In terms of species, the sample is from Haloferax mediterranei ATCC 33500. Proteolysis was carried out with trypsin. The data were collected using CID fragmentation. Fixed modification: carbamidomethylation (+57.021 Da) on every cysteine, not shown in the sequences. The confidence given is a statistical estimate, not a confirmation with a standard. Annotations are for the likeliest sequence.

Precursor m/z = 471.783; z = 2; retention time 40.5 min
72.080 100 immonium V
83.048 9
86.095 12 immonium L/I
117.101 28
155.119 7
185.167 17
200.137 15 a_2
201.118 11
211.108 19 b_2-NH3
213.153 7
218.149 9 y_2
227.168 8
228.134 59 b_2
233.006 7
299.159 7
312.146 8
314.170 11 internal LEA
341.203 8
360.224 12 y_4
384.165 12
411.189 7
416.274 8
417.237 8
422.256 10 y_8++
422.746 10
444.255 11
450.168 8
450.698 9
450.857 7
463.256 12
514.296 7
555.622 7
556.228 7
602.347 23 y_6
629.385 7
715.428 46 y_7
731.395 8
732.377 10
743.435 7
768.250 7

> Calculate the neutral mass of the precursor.
M = (m/z − 1.00728) × 2 = 941.551 Da.

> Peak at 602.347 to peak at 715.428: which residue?
The step is 113.081; leucine or isoleucine (L/I) has residue mass 113.084 and matches it.

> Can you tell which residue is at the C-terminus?
The residue is lysine (K).

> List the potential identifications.
* VQILEAAAK (prob. 99%)

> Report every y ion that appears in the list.
y2, y4, y6, y7 and y8.

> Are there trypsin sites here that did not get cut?
No site was missed.

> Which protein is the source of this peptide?
Saccharopine dehydrogenase (HFX_6053, I3RAC0), residues 103 to 111.

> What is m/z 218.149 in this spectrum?
Ion: y_2. m/z: 218.149. Corresponds to the last 2 residues (AK), charge 1+.